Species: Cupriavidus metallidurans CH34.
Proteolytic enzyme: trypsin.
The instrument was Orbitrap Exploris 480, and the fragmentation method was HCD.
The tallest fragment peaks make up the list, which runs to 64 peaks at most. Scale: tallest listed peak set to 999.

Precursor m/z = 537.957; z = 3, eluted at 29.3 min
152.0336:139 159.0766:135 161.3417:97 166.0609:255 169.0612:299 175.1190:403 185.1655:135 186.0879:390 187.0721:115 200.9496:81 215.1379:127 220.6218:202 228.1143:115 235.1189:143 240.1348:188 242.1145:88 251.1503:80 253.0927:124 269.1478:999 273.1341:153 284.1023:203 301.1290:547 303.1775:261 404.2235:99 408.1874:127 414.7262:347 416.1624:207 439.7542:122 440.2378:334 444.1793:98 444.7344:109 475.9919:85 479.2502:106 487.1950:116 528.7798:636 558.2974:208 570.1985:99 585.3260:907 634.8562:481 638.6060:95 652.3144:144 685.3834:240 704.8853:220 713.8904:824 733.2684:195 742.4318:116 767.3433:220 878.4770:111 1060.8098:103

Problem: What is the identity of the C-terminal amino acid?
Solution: Residue: arginine (R).

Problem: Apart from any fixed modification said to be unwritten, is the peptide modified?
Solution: Negative.

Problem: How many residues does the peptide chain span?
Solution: Length: 16 residues.

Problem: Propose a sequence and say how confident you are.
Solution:
  GQGTVIVENRPGASAR	99%

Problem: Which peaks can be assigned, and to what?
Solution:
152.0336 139 ?
159.0766 135 GT internal
161.3417 97 ?
166.0609 255 ?
169.0612 299 b2-NH3
175.1190 403 y1
185.1655 135 ?
186.0879 390 b2
187.0721 115 ?
200.9496 81 ?
215.1379 127 ?
220.6218 202 ?
228.1143 115 ?
235.1189 143 ?
240.1348 188 ?
242.1145 88 ?
251.1503 80 ?
253.0927 124 ?
269.1478 999 ?
273.1341 153 ?
284.1023 203 ?
301.1290 547 ?
303.1775 261 ?
404.2235 99 y4
408.1874 127 ?
414.7262 347 y8++
416.1624 207 ?
439.7542 122 ?
440.2378 334 ?
444.1793 98 ?
444.7344 109 ?
475.9919 85 ?
479.2502 106 y9++
487.1950 116 ?
528.7798 636 y10++
558.2974 208 y6
570.1985 99 ?
585.3260 907 y11++
634.8562 481 y12++
638.6060 95 ?
652.3144 144 ?
685.3834 240 y13++
704.8853 220 y14-H2O++
713.8904 824 y14++
733.2684 195 ?
742.4318 116 ?
767.3433 220 ?
878.4770 111 ?
1060.8098 103 ?

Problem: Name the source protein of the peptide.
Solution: Extra-cytoplasmic Solute Receptor (bug, Q1LMH8), residues 63 to 78.

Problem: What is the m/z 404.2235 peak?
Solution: m/z 404.2235 is y4: the last 4 residues (ASAR), charge 1+.

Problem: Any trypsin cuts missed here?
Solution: Missed cleavages: none.

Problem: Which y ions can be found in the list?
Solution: y1, y4, y6, y8, y9, y10, y11, y12, y13 and y14.